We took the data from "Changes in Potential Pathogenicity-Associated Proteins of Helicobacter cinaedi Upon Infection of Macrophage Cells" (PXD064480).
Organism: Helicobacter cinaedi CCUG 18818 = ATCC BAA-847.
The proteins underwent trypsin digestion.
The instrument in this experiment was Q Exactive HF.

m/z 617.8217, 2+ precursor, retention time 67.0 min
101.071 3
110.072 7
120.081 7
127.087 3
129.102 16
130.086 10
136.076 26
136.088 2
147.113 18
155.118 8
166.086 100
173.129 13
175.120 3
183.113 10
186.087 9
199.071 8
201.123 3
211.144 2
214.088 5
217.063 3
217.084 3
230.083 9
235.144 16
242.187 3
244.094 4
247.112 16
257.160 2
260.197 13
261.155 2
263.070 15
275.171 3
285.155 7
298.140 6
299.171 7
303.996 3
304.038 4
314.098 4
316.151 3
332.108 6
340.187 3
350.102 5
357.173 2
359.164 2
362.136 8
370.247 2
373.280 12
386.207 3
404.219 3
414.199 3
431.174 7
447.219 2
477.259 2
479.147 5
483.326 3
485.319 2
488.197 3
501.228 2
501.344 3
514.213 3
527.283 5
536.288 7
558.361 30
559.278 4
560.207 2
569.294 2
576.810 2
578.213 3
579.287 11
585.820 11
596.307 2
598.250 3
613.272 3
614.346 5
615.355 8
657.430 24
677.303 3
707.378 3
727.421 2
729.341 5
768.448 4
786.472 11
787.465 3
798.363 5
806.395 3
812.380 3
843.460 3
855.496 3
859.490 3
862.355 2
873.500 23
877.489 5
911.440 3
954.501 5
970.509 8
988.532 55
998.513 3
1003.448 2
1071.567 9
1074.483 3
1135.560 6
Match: VM[+15.9949]DSEVGQILK (99%)
Mods: oxidation on M2 | Chemical formula: C52H91N13O19S | Bonds covered: 10 of 10 | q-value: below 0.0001 | Order not shown by the fragments: none
Peak assignments: immonium Q (101.07); y1-H2O (129.10); y1-NH3 (130.09); y1 (147.11); b2-CH4SO (183.11); y2-H2O (242.19); b2 (247.11); y2 (260.20); internal VGQ (285.16); b3-CH4SO (298.14); internal GQI (299.17); internal DSE-H2O (314.10); internal SEV (316.15); internal DSE (332.11); internal M[+15.9949]DS (350.10); b3 (362.14); y3 (373.28); internal EVGQ (414.20); internal DSEV (431.17); internal M[+15.9949]DSE (479.15); y4-H2O (483.33); y4 (501.34); b5-CH4SO (514.21); y5 (558.36); y10-H2O(2+) (559.28); b5-H2O (560.21); b5 (578.21); parent-CH4SO(2+) (585.82); y6 (657.43); y7 (786.47); b8-CH4SO (798.36); y8-H2O (855.50); b8 (862.36); y8 (873.50); y9 (988.53); y10-CH4SO (1071.57); y10 (1135.56)